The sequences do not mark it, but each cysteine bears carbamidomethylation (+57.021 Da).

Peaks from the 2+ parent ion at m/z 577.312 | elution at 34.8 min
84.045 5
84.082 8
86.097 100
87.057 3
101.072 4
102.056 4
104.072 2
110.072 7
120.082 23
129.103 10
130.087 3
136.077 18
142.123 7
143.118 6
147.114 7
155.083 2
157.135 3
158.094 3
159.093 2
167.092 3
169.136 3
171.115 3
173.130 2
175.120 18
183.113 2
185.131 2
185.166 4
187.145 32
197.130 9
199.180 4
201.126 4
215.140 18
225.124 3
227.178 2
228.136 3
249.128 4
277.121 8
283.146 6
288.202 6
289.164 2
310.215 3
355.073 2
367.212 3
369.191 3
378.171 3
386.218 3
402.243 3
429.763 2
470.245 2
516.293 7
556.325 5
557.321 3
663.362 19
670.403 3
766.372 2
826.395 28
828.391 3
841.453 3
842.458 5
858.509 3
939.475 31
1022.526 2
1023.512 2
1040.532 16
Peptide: ITLM(diox)FNNLR
P(correct): 0.90
Theoretical neutral mass: 1152.5961 Da
Intensity explained: 67%
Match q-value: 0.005
Source protein: Cubilin (CUBN, O60494)
Residues: 2490-2498
Taxon: Homo sapiens
Precursor neutral mass: 1152.609 Da
Residues the ladder does not order: none
Interpreted peaks:
m/z 86.097: immonium L/I
m/z 187.145: a_2
m/z 939.475: y_7
m/z 826.395: y_6
m/z 120.082: immonium F
m/z 663.362: y_5
m/z 175.120: y_1
m/z 215.140: b_2
m/z 1040.532: y_8
m/z 197.130: b_2-H2O
m/z 277.121: internal LM(diox)
m/z 516.293: y_4
m/z 288.202: y_2
m/z 249.128: internal LM(diox)-CO
m/z 378.171: internal TLM(diox)
m/z 310.215: b_3-H2O
m/z 158.094: y_1-NH3
m/z 402.243: y_3
m/z 87.057: immonium N
m/z 228.136: internal NL
m/z 470.245: y_7++
m/z 1023.512: y_8-NH3
m/z 1022.526: y_8-H2O

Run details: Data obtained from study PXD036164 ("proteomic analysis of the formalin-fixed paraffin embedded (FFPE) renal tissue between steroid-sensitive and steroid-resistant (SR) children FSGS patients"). The sample was taken from Homo sapiens. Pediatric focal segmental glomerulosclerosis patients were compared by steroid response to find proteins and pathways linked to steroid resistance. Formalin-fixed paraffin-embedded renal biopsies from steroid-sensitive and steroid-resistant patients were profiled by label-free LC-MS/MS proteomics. Recorded for this sample: material: kidney biopsy, formalin-fixed paraffin-embedded; clinical group: focal segmental glomerulosclerosis (children). The protease used was trypsin. MS2 spectra: HCD, acquired on Q Exactive HF.